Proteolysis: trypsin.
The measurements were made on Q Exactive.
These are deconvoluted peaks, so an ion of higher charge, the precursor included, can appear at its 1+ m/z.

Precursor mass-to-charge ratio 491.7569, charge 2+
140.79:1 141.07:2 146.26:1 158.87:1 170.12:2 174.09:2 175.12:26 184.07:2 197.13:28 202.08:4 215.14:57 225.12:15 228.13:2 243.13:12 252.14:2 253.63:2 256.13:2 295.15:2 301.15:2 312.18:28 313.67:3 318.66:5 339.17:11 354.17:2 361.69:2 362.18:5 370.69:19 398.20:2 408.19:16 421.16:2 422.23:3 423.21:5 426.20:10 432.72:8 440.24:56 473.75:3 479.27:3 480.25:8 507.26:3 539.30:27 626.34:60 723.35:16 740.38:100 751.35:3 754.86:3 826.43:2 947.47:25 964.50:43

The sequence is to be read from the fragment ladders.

With m/z 491.7569 and charge 2+, the precursor has a neutral mass of 981.499 Da.

y fragments, read from the C-terminus, starting with one water and one proton (19.018):
y1 175.12: +156.10 = R
y2 312.18: +137.06 = H
y3 440.24: +128.06 = Q
y4 539.30: +99.06 = V
y5 626.34: +87.04 = S
y6 740.38: +114.04 = N
What remains between the final y ion and the whole peptide (MH+)? 242.13 = possibly E + L/I, or K + N (order not shown)

Together the steps give [242.13 Da]NSVQHR, with each open stretch written as its mass.

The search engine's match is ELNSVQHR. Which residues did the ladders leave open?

242.13: EL, 242.127 by calculation
Calculated mass 981.499 Da; observed 981.499 Da.

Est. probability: 99%
Matched peaks:
y1 175.12
y2 312.18
y3 440.24
y4 539.30
y5 626.34
y5^2+ 313.67
y6 740.38
y6^2+ 370.69
b2 243.13
y2-NH3 295.15
y3-H2O 422.23
y3-NH3 423.21
y6-NH3 723.35
y6-H2O^2+ 361.69
y6-NH3^2+ 362.18
b2-H2O 225.12
b3-H2O 339.17
b4-H2O 426.20
a2 215.14
internal NS-CO 174.09
internal NS-H2O 184.07
internal NS 202.08
internal LN 228.13
internal NSV 301.15